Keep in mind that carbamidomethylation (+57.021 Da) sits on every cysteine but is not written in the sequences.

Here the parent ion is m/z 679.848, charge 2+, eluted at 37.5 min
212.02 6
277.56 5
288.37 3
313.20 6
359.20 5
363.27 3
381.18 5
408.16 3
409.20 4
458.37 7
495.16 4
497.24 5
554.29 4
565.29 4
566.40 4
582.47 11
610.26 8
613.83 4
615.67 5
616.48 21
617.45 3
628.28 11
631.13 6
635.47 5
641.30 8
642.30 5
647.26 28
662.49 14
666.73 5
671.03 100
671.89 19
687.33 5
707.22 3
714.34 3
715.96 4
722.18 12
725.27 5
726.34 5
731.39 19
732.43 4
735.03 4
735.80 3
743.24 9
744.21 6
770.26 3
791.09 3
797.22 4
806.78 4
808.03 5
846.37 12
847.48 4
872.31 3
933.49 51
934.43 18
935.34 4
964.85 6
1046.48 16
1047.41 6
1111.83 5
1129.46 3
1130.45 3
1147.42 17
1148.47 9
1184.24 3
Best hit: PNTLSDDGTVALR (confidence 0.99)
Modified residues: none; Chemical formula: C56H95N17O22; Theoretical neutral mass: 1357.6838 Da; Bond coverage: 9 of 12; Organism: Mus musculus; Measured neutral mass: 1357.681 Da; Residues whose order the peaks leave open: P1-N2, G8-T9, L12-R13
Ion assignments: y2 = 288.37, y3 = 359.20, y4 = 458.37, y6 = 616.48, y7 = 731.39, y8 = 846.37, y9 = 933.49, y10 = 1046.48, y11 = 1147.42, b2 = 212.02, b3 = 313.20, b6 = 628.28, b7 = 743.24, y7-NH3 = 714.34, y11-NH3 = 1130.45, b4-H2O = 408.16, b4-NH3 = 409.20, b5-H2O = 495.16, b6-H2O = 610.26, b7-H2O = 725.27, b7-NH3 = 726.34, precursor-H2O++ = 671.03, y6 isotope = 617.45, y7 isotope = 732.43, y8 isotope = 847.48, y9 isotope = 934.43, y10 isotope = 1047.41, y11 isotope = 1148.47

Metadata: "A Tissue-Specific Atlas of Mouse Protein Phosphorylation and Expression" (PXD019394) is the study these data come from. The sample is from Mus musculus. The sample: run type: fraction series; material: testis; extract: phosphopeptides, SCX-IMAC enrichment; fraction: 6. The digestion used trypsin. Tandem mass spectra were obtained on LTQ Orbitrap by means of CID fragmentation. Fragment m/z values are accurate only to about 0.5.